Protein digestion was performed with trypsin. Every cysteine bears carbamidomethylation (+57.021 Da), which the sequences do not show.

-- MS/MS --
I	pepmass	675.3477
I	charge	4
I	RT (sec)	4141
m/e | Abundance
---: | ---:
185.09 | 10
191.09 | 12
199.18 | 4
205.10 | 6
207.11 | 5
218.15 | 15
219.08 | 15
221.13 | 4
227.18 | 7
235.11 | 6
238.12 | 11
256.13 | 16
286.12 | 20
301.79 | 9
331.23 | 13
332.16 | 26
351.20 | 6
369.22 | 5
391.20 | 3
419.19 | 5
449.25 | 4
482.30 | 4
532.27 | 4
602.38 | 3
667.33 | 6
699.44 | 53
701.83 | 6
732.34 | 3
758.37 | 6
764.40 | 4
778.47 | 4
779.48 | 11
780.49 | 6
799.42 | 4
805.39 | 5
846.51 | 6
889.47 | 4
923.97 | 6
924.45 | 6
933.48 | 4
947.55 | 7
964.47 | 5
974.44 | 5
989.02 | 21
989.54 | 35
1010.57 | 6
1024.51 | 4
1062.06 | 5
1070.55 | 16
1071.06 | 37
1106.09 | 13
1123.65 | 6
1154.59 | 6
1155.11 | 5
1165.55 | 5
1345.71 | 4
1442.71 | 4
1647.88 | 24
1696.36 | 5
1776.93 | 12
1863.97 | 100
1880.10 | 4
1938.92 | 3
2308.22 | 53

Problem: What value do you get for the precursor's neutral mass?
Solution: 2697.362 Da, found by subtracting 1.00728 from the m/z and multiplying the difference by 4.

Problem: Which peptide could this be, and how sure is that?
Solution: ATMSPAYLSEFRPYHTFPASIIAK
Confidence: secure, 99%

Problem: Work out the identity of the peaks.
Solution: 218.15 is y2+, 331.23 is y3+, 602.38 is y6+, 699.44 is y7+, 846.51 is y8+, 947.55 is y9+, 1647.88 is y14+, 1776.93 is y15+, 1863.97 is y16+, 989.02 is y17++, 1070.55 is y18++, 1106.09 is y19++, 2308.22 is y20+, 1154.59 is y20++, 923.97 is y16-NH3++, 1062.06 is y18-NH3++, 286.12 is b3-H2O+, 191.09 is internal MS-CO, 199.18 is internal II-CO, 207.11 is internal AY-CO, 219.08 is internal MS, 227.18 is internal II, 235.11 is internal AY, 332.16 is internal PAY, 419.19 is internal SPAY, 482.30 is internal PASII, 532.27 is internal PAYLS

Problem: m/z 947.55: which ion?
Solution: m/z 947.55, ion y9+, the last 9 residues (TFPASIIAK), charge 1+.

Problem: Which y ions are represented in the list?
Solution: y2, y3, y6, y7, y8, y9, y14, y15, y16, y17, y18, y19 and y20.

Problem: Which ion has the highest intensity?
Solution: The peak at m/z 1863.97 comes from y16+, that is, the last 16 residues (SEFRPYHTFPASIIAK), charge 1+.

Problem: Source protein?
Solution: Glycine amidinotransferase, mitochondrial (SMACR_06919, A0A8S8ZS72), residues 72 to 95.